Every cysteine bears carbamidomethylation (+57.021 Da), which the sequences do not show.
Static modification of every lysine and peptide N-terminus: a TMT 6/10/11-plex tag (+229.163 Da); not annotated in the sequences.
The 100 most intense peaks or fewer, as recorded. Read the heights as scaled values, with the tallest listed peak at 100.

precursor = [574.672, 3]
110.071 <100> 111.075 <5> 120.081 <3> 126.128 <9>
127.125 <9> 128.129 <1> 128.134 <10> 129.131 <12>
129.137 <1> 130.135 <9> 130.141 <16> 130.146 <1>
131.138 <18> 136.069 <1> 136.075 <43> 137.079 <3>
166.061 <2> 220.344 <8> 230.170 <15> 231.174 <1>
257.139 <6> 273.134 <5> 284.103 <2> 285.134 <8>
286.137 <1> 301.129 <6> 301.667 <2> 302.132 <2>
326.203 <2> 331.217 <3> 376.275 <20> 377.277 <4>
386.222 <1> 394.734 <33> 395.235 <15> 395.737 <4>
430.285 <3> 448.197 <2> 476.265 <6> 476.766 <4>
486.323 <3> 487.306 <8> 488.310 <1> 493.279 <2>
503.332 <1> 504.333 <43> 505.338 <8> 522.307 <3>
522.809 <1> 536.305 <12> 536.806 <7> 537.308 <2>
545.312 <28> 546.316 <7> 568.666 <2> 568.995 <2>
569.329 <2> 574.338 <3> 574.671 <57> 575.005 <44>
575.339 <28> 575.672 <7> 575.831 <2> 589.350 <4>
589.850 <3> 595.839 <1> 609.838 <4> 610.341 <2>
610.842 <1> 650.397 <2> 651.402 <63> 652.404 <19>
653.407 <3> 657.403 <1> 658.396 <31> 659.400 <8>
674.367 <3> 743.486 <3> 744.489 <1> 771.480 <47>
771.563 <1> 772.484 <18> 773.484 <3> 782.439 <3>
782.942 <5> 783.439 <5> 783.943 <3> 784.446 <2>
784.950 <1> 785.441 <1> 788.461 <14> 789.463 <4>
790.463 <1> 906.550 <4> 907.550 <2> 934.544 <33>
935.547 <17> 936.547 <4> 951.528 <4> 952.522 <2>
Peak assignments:
* 376.275 = y(1) +K
* 504.333 = y(2) +Q
* 651.402 = y(3) +F
* 326.203 = y(3)^2+
* 788.461 = y(4) +H
* 394.734 = y(4)^2+
* 951.528 = y(5) +Y
* 476.265 = y(5)^2+
* 589.350 = y(7)^2+ +LL
* 331.217 = b(1) +T
* 430.285 = b(2) +V
* 545.312 = b(3) +D
* 658.396 = b(4) +L
* 771.480 = b(5) +L
* 934.544 = b(6) +Y
* 536.305 = b(7)^2+ +H
* 609.838 = b(8)^2+ +F
* 486.323 = y(2)-H2O
* 487.306 = y(2)-NH3
* 386.222 = y(4)-NH3^2+
* 743.486 = a(5)
* 906.550 = a(6)
* 568.666 = prec-H2O^3+
* 574.671 = prec^3+
* 257.139 = int(HF-CO)
* 273.134 = int(YH-CO)
* 285.134 = int(HF)
* 301.129 = int(YH)
* 448.197 = int(YHF)
* 110.071 = imm(H)
* 120.081 = imm(F)
* 136.075 = imm(Y)
* 230.170 = whole tag
* 126.128 = tag reporter
* 127.125 = tag reporter
* 128.129 = tag reporter
* 128.134 = tag reporter
* 129.131 = tag reporter
* 129.137 = tag reporter
* 130.135 = tag reporter
* 130.141 = tag reporter
* 130.146 = tag reporter
* 131.138 = tag reporter
* 111.075 = imm(H) iso1
* 137.079 = imm(Y) iso1
* 231.174 = whole tag iso1
* 286.137 = int(HF) iso1
* 302.132 = int(YH) iso1
* 377.277 = y(1) iso1
* 395.235 = y(4)^2+ iso1
* 395.737 = y(4)^2+ iso2
* 476.766 = y(5)^2+ iso1
* 488.310 = y(2)-NH3 iso1
* 505.338 = y(2) iso1
* 536.806 = b(7)^2+ iso1
* 537.308 = b(7)^2+ iso2
* 546.316 = b(3) iso1
* 568.995 = prec-H2O^3+ iso1
* 569.329 = prec-H2O^3+ iso2
* 575.005 = prec^3+ iso1
* 575.339 = prec^3+ iso2
* 575.672 = prec^3+ iso3
* 589.850 = y(7)^2+ iso1
* 610.341 = b(8)^2+ iso1
* 610.842 = b(8)^2+ iso2
* 652.404 = y(3) iso1
* 653.407 = y(3) iso2
* 659.400 = b(4) iso1
* 744.489 = a(5) iso1
* 772.484 = b(5) iso1
* 773.484 = b(5) iso2
* 789.463 = y(4) iso1
* 790.463 = y(4) iso2
* 907.550 = a(6) iso1
* 935.547 = b(6) iso1
* 936.547 = b(6) iso2
Interpretation: TVDLLYHFQK
Probability: 99%
Mods: only the fixed ones
Explained intensity: 94%
Bonds covered: 9 of 9
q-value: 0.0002
Protein: NADH-quinone oxidoreductase subunit C (DQK91_08935, A0A6P1ZKU9)
Protein positions: 41-50
Species: Oceanidesulfovibrio marinus
Precursor neutral mass: 1720.994 Da
Stretches of unproven order: none

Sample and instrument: The sample is from Oceanidesulfovibrio marinus. Sample conditions: run type: fraction series; strain: CS1; material: cells. Peptides were generated by digestion with trypsin. Instrument: Q Exactive Plus; fragmentation: HCD.